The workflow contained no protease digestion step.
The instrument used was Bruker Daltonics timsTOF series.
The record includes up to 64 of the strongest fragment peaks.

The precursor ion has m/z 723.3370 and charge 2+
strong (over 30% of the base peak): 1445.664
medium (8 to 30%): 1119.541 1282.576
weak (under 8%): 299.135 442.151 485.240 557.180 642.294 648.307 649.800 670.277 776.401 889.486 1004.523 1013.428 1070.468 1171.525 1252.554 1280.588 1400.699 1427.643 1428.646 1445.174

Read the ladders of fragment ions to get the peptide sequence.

A neutral mass of 1444.659 Da follows from the precursor at m/z 723.3370 with charge 2+.

y series, C-terminal residue first, counted from water plus a proton (19.018):
y 485.240: +466.222 = an open gap
y 648.307: +163.067 = Y
y 776.401: +128.094 = K
y 889.486: +113.085 = L/I
y 1004.523: +115.037 = D
y 1119.541: +115.018 = D
Step from the last y ion to MH+: 326.13 = tentatively Y + Y

Start at 1.007 (a proton) and follow the b series from the N-terminus:
b 442.151: +441.144 = an open gap
b 557.180: +115.029 = D
b 670.277: +113.097 = L/I
b 1280.588: +610.311 = an open gap
Remaining mass between the last b ion and MH+ - H2O: 147.07 = F

The complement of y 485.240 lies 319.15 from b 1280.588: a gap that fits R + Y (order open)

Combined: (326.13 Da)DDLKY(319.15 Da)F. These steps give only the mass of each gap. I and L are not distinguished.

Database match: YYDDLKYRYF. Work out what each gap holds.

YY weighs 326.127, for the gap of 326.13.
RY weighs 319.164, for the gap of 319.15.
Calculated mass 1444.666 Da; observed 1444.659 Da.

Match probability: 99%
Assignments: a2 (299.135), b3 (442.151), y3 (485.240), b4 (557.180), y4 (648.307), b5 (670.277), y5 (776.401), y6 (889.486), y7 (1004.523), y8 (1119.541), b9 (1280.588), y9 (1282.576), parent (1445.664)